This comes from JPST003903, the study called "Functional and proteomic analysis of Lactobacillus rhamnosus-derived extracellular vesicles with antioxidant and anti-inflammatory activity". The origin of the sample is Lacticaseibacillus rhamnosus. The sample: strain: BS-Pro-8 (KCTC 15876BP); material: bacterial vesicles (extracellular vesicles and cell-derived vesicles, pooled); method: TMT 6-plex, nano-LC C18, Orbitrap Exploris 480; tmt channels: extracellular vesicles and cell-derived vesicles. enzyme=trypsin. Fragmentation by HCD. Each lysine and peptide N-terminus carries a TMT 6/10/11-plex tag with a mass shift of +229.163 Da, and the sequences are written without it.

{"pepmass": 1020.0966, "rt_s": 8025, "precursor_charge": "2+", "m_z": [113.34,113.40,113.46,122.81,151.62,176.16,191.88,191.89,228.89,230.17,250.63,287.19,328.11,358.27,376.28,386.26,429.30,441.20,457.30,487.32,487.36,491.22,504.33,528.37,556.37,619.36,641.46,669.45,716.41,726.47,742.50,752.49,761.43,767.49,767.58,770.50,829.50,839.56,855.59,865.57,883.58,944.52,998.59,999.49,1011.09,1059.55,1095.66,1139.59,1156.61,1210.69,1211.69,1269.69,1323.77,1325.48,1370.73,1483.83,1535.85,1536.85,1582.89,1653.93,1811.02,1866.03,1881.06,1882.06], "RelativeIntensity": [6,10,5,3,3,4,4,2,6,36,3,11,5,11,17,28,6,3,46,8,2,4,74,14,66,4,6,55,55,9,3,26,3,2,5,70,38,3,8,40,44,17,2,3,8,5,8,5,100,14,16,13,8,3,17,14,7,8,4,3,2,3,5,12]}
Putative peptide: GVAVLTIPDDLPDQK (99%)
Calculated monoisotopic mass: 2038.1716 Da | Bond coverage: 14 of 14 | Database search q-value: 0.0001 | Neutral mass: 2038.179 Da | Residues the ladder does not order: none
Fragment assignments:
intact tag 230.17
b1+ 287.19
PDD internal 328.11
a2+ 358.27
y1+ 376.28
b2+ 386.26
a3+ 429.30
IPDD internal 441.20
b3+ 457.30
y2+ 504.33
a4+ 528.37
b4+ 556.37
y3+ 619.36
a5+ 641.46
b5+ 669.45
y4+ 716.41
a6+ 742.50
b6-H2O+ 752.49
b6+ 770.50
y5+ 829.50
a7+ 855.59
b7-H2O+ 865.57
b7+ 883.58
y6+ 944.52
p-H2O++ 1011.09
y7+ 1059.55
b9+ 1095.66
y8-NH3+ 1139.59
y8+ 1156.61
b10+ 1210.69
b10+ 13C 1211.69
y9+ 1269.69
b11+ 1323.77
y10+ 1370.73
y11+ 1483.83
b13+ 1535.85
b13+ 13C 1536.85
y12+ 1582.89
y13+ 1653.93